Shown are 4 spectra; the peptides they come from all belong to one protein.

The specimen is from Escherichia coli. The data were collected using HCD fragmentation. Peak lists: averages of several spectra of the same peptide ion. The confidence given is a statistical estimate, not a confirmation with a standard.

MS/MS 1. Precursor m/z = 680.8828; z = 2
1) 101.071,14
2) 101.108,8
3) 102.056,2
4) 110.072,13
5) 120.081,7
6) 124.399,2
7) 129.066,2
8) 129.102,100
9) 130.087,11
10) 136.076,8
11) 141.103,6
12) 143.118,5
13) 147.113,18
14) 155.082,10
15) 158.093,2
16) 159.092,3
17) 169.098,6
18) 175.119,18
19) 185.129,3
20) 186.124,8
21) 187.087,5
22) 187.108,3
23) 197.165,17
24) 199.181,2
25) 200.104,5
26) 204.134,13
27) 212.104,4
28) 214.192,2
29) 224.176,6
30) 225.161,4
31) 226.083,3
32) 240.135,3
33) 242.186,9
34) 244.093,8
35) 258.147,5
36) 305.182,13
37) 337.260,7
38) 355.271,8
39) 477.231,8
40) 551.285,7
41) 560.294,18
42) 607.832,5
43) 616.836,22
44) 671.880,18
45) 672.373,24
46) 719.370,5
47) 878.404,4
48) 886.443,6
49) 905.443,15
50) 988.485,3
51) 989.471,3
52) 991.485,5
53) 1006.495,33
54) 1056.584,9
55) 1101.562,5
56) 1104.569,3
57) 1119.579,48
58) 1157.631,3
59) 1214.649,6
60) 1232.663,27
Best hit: KLLTWREETGK (99%)
Interpreted peaks:
129.102	y1-H2O
1119.579	y9
1006.495	y8
1232.663	y10
672.373	parent-NH3 2+
616.836	y10 2+
671.880	parent-H2O 2+
560.294	y9 2+
147.113	y1
905.443	y7
305.182	y3
204.134	y2
130.087	y1-NH3
242.186	b2
1056.584	b8
186.124	y2-H2O
101.108	a1
355.271	b3
337.260	b3-H2O
551.285	y9-H2O 2+
1214.649	b10
224.176	b2-H2O
607.832	b10 2+
1101.562	y9-H2O
719.370	y6
225.161	b2-NH3
988.485	y8-H2O
159.092	W immonium
989.471	y8-NH3
187.108	y2-NH3
1157.631	b9
102.056	E immonium
214.192	a2

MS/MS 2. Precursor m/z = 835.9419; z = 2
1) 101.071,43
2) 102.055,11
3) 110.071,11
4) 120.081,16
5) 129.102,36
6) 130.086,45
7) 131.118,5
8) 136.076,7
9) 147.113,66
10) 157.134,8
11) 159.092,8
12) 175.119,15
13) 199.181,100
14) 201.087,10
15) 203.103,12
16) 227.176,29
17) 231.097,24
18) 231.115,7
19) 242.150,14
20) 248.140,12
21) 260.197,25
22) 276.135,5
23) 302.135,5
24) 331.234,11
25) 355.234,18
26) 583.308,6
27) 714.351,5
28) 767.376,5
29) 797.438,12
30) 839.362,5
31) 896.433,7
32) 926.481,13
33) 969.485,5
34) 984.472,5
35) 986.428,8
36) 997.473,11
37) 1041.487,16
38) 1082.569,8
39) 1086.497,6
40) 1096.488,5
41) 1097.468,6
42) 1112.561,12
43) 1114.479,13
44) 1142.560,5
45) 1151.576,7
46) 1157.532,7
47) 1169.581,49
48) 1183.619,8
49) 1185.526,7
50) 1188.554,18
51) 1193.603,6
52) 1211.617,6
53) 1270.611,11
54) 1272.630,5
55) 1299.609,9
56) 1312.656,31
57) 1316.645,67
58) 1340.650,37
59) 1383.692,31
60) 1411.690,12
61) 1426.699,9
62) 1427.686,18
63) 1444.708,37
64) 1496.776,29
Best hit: LIQFGWETITEALK with a sodium ion in place of a proton (+21.982 Da); the site is not settled (99%)
Interpreted peaks:
199.181	a2
1316.645	y11
147.113	y1
1169.581	y10
130.086	y1-NH3
101.071	Q immonium
1444.708	y12
1340.650	b11
129.102	y1-H2O
1383.692	a12
1312.656	a11
227.176	b2
260.197	y2
231.097	int(ET)
1427.686	y12-NH3
355.234	b3
120.081	F immonium
242.150	int(IQ)
926.481	y8
797.438	y7
1112.561	y9
1411.690	b12
203.103	int(ET-CO)
248.140	int(QF-CO)
331.234	y3
102.055	E immonium
1426.699	y12-H2O
159.092	W immonium
1151.576	y10-H2O
583.308	y5
276.135	int(QF)
714.351	y12-NH3 2+

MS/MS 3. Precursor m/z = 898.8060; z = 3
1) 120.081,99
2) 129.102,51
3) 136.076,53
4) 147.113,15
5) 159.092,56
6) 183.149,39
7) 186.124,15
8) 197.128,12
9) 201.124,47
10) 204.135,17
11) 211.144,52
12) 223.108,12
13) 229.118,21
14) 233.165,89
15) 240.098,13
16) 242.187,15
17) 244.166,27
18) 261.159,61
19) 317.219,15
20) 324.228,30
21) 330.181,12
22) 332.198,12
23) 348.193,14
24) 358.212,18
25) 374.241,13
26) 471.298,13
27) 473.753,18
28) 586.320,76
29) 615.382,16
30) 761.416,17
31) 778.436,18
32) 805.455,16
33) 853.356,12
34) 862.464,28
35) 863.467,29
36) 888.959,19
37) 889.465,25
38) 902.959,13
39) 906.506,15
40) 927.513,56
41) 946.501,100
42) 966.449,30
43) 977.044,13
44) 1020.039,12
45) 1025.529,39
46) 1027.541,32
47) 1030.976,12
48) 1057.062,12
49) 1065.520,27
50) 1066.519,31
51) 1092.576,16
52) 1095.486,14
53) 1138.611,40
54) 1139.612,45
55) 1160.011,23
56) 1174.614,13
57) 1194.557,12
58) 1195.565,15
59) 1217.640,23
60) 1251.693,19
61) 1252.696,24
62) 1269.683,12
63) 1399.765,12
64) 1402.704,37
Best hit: LFSYAC(cam)VPLLKPFMAELQPGDLGK (99%)
Interpreted peaks:
120.081	F immonium
233.165	a2
586.320	y6
261.159	b2
927.513	y17 2+
136.076	Y immonium
129.102	y1-H2O
1402.704	y13
1027.541	y10
324.228	int(PLL)
1217.640	y22 2+
204.135	y2
1092.576	y20 2+
147.113	y1
186.124	y2-H2O
317.219	y3
348.193	b3
977.044	y18 2+
330.181	b3-H2O
1057.062	y19 2+

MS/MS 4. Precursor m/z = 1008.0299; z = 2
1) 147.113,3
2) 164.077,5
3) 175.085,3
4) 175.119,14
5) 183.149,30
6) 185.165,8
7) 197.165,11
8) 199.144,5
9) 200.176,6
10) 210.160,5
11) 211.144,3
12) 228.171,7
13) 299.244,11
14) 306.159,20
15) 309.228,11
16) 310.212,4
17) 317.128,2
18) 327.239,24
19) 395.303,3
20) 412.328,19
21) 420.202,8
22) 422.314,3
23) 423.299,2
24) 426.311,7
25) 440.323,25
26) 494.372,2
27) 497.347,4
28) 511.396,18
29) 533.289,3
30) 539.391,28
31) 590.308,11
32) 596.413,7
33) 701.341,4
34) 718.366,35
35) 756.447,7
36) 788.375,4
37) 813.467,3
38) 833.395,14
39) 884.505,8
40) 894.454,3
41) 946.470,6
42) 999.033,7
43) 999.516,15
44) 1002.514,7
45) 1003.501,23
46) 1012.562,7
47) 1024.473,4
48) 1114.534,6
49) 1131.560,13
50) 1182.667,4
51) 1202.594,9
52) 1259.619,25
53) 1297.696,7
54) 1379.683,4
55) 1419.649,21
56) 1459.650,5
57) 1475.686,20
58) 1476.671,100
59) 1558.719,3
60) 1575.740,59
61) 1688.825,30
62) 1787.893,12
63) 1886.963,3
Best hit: KVVIVGC(cam)GAQGLN(deam)QGLNMR (99%)
Interpreted peaks:
1476.671	y14
1575.740	y15
718.366	y6
1688.825	y16
539.391	b5
440.323	b4
1259.619	y12
327.239	b3
1003.501	y9
1419.649	y13
306.159	y2
412.328	a4
511.396	a5
999.516	parent-NH3 2+
833.395	y7
175.119	y1
1131.560	y10
1787.893	y17
299.244	a3
309.228	b3-H2O
590.308	y5
1202.594	y11
420.202	y3
884.505	b9
1297.696	b13
999.033	parent-H2O 2+
1012.562	b10
756.447	b7
596.413	b6
228.171	b2
200.176	a2
946.470	y8
1114.534	y10-NH3
1459.650	y14-NH3
199.144	int(VV)
210.160	b2-H2O
1182.667	b12
701.341	y6-NH3
788.375	y15 2+
310.212	b3-NH3
1886.963	y18
894.454	y17 2+
1558.719	y15-NH3
813.467	b8
211.144	b2-NH3
533.289	y4
422.314	b4-H2O
423.299	b4-NH3
317.128	int(VGC(cam))

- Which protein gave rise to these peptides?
  Ketol-acid reductoisomerase (NADP(+)) (ilvC, P05793).

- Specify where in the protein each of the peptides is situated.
  KVVIVGCGAQGLNQGLNMR (39-57), LIQFGWETITEALK (253-266), KLLTWREETGK (326-336), LFSYACVPLLKPFMAELQPGDLGK (423-446).

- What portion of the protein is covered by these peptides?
  Out of 491 residues, 68; that is 14%.